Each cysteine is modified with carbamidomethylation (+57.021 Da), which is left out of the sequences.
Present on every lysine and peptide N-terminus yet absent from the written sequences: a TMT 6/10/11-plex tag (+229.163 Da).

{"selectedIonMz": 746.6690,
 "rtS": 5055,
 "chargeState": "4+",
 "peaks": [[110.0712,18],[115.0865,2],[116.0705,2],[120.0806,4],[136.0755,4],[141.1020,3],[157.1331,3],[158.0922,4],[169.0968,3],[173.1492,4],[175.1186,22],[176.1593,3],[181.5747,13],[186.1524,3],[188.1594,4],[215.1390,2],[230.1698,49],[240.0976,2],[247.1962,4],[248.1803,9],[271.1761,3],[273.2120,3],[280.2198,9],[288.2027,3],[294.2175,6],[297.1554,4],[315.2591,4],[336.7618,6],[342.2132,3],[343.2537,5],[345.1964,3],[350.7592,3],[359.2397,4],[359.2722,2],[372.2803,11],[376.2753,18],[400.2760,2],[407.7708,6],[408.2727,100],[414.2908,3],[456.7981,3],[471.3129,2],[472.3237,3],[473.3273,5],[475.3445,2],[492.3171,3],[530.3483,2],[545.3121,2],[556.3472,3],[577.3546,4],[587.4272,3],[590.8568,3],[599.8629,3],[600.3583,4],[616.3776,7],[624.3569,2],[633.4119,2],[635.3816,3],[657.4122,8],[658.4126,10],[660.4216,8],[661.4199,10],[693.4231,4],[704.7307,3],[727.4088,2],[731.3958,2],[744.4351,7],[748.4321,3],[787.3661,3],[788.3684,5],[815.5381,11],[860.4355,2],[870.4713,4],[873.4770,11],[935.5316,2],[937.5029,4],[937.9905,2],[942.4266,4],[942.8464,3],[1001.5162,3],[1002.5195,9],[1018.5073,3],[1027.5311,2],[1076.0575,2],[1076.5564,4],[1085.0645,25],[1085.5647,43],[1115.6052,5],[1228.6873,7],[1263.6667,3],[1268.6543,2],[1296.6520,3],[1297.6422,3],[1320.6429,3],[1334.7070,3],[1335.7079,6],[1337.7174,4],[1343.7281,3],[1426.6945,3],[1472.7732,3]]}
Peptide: KLDPAQSASRENLLEEQGSIALR 0.99
Mods: only the fixed ones
Cleavages seen: 18 of 22
Protein's organism: Mus musculus
Neutral mass: 2982.647 Da
Interpreted peaks: 175.1186 = y1 +R; 288.2027 = y2 +L; 359.2397 = y3 +A; 472.3237 = y4 +I; 616.3776 = y6 +GS; 744.4351 = y7 +Q; 873.4770 = y8 +E; 1002.5195 = y9 +E; 1115.6052 = y10 +L; 1228.6873 = y11 +L; 1085.0645 = y20^2+; 587.4272 = b1 +K; 294.2175 = b1^2+; 350.7592 = b2^2+ +L; 815.5381 = b3 +D; 408.2727 = b3^2+; 456.7981 = b4^2+ +P; 492.3171 = b5^2+ +A; 556.3472 = b6^2+ +Q; 599.8629 = b7^2+ +S; 635.3816 = b8^2+ +A; 158.0922 = y1-NH3; 271.1761 = y2-NH3; 342.2132 = y3-NH3; 727.4088 = y7-NH3; 1027.5311 = y19-H2O^2+; 1076.0575 = y20-H2O^2+; 1076.5564 = y20-NH3^2+; 590.8568 = b7-H2O^2+; 748.4321 = b10-NH3^2+; 141.1020 = PA-CO internal; 169.0968 = PA internal; 297.1554 = PAQ internal; 230.1698 = whole tag; 1085.5647 = y20^2+ isotope
Apparently also in the isolation window: LQEMESAVK, 2+, precursor 746.92. Ions: 376.2753 = y1; 471.3129 = b2; 475.3445 = y2; 600.3583 = b3; 633.4119 = y4; 731.3958 = b4; 860.4355 = b5; 1018.5073 = b7

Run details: The sample was taken from Mus musculus. The study asks how loss of the kinases NDR1 and NDR2 in neurons affects brain proteostasis, endocytosis and autophagy. Hippocampi from five neuron-specific Ndr1/2 double knockout mice and five control littermates at postnatal day 20 were TMT 10-plex labelled and analysed for total proteome and phosphoproteome. Only two runs are deposited: one high-pH fraction of the total proteome acquired with two fragmentation methods. Conditions of this sample: strain: C57BL/6J background; material: hippocampus; time: postnatal day 20; extract: total proteome (phospho-enrichment flow-through), high-pH reversed-phase fraction; tmt mix: 5 control and 5 Ndr1/2 double knockout hippocampi; fraction: high-pH fraction 4. The proteins underwent trypsin digestion. Acquisition details: instrument Orbitrap Eclipse, fragmentation HCD.